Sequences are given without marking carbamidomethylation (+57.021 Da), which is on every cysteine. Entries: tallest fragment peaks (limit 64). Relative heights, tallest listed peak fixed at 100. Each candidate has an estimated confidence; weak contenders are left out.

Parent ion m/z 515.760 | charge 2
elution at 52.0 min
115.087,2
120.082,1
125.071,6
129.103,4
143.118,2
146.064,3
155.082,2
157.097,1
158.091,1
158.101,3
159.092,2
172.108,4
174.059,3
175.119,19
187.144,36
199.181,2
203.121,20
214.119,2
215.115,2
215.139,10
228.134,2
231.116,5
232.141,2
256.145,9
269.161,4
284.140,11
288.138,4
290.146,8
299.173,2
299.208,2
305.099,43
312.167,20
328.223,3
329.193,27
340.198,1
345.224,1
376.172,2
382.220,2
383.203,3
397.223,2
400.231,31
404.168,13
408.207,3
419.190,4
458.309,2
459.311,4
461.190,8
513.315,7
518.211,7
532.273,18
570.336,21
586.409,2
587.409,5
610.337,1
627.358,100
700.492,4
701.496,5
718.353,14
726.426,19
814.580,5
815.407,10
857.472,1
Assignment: [+42.0106]-MMVGGLAPGR
Match confidence: very likely, 90%
Other possibilities: none in contention
Modifications: acetylation on the N-terminus
Formula: C43H75N13O12S2
Matched intensity: 68%
Observed mass: 1029.505 Da
Residues whose order the peaks leave open: none
Fragment assignments:
129.10  internal VG-CO
146.06  a1
155.08  internal PG
157.10  internal VG
158.09  y1-NH3
174.06  b1
175.12  y1
203.12  internal MV-CO
214.12  internal VGG
215.12  y2-NH3
228.13  internal GGL
231.12  internal MV
232.14  y2
288.14  internal MVG
299.17  internal GGLA
305.10  b2
312.17  y3-NH3
329.19  y3
376.17  a3
382.22  y4-H2O
383.20  y4-NH3
400.23  y4
404.17  b3
461.19  b4
513.32  y5
518.21  b5
570.34  y6
610.34  y7-NH3
627.36  y7
726.43  y8
857.47  y9

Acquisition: Sample source (organism): Homo sapiens. Fragmentation used: HCD.